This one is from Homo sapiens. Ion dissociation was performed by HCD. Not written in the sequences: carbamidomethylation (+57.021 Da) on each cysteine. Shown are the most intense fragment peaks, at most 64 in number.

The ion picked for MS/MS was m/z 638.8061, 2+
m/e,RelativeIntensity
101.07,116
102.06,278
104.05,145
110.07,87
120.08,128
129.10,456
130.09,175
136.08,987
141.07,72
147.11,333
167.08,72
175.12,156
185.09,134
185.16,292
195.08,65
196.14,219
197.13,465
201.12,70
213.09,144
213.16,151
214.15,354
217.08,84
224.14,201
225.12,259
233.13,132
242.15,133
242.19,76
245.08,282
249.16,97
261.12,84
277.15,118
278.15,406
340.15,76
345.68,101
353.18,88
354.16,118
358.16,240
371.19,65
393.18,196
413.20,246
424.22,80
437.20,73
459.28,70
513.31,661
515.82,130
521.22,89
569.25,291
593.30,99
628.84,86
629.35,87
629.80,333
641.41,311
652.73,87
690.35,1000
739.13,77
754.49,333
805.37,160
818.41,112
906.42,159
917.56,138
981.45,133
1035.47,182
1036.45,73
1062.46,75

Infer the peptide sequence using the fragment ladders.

The precursor at m/z 638.8061 with charge 2+ has a neutral mass of 1275.598 Da.

Take water plus a proton (19.018) as the start and read the y series from the C-terminus:
y1 147.11: +128.09 = K
y2 278.15: +131.04 = M
y3 393.18: +115.03 = D
y5 593.30: +200.12 = maybe L/I + S, or T + V; order not shown
y6 690.35: +97.05 = P
y7 805.37: +115.02 = D
y8 906.42: +101.05 = T
y9 1035.47: +129.05 = E
The whole peptide (MH+) lies 241.13 above the last y ion, matching maybe L/I + Q; order not shown

b series read N-terminus first; origin at a proton (1.007):
b2 242.15: +241.14 = maybe L/I + Q; order not shown
b3 371.19: +129.04 = E

Result: <gap 241.14>ETDP<gap 200.12>DMK, incomplete where a mass is shown.

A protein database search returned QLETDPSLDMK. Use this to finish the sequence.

Gap 241.14 -> QL (241.143)
Gap 200.12 -> SL (200.116)
The whole peptide comes to 1275.602 Da, against 1275.598 measured.

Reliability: 99%
Peak identities: 147.11 is y1 | 278.15 is y2 | 393.18 is y3 | 593.30 is y5 | 690.35 is y6 | 345.68 is y6++ | 805.37 is y7 | 906.42 is y8 | 1035.47 is y9 | 242.15 is b2 | 371.19 is b3 | 129.10 is y1-H2O | 130.09 is y1-NH3 | 261.12 is y2-NH3 | 224.14 is b2-H2O | 225.12 is b2-NH3 | 353.18 is b3-H2O | 354.16 is b3-NH3 | 569.25 is b5-H2O | 981.45 is b9-H2O | 101.07 is a1 | 214.15 is a2 | 629.80 is p-H2O++ | 167.08 is internal PS-H2O | 185.09 is internal PS | 201.12 is internal SL | 213.09 is internal DP | 217.08 is internal TD | 413.20 is internal DPSL | 102.06 is imm. E | 104.05 is imm. M